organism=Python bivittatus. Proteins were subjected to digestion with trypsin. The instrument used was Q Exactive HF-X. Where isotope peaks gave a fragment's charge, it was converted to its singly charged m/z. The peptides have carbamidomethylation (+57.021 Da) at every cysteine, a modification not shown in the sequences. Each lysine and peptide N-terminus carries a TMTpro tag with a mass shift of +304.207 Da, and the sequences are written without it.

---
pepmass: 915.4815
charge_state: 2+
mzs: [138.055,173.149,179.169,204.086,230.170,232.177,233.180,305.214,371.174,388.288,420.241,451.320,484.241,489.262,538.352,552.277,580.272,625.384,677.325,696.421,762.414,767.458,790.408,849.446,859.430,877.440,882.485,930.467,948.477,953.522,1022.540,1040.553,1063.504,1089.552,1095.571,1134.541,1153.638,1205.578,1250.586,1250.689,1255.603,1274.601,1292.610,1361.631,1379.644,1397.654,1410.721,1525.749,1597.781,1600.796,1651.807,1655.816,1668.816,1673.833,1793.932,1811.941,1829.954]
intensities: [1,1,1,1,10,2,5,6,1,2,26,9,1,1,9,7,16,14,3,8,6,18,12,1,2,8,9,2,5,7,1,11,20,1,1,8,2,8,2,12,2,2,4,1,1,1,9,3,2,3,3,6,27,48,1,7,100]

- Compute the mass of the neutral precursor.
  Result 1828.948 Da; calc: (m/z − 1.00728) × 2.

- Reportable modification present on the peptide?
  No reportable modification.

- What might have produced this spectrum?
  DCPLSADAASSK - 0.99

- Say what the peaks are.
  451.320 is y1, 538.352 is y2, 625.384 is y3, 696.421 is y4, 767.458 is y5, 882.485 is y6, 953.522 is y7, 1040.553 is y8, 1153.638 is y9, 1250.689 is y10, 1410.721 is y11, 420.241 is b1, 580.272 is b2, 677.325 is b3, 790.408 is b4, 877.440 is b5, 948.477 is b6, 1063.504 is b7, 1134.541 is b8, 1205.578 is b9, 1292.610 is b10, 1379.644 is b11, 1022.540 is y8-H2O, 859.430 is b5-H2O, 930.467 is b6-H2O, 1274.601 is b10-H2O, 1361.631 is b11-H2O, 552.277 is a2, 762.414 is a4, 849.446 is a5, 1829.954 is prec, 371.174 is int. CPL, 484.241 is int. PLSAD, 305.214 is cleaved tag

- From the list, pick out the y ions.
  y1, y2, y3, y4, y5, y6, y7, y8, y9, y10 and y11.

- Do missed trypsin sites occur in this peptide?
  There are none.

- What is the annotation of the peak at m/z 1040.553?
  The peak at m/z 1040.553 is y8: the last 8 residues (SADAASSK), charge 1+.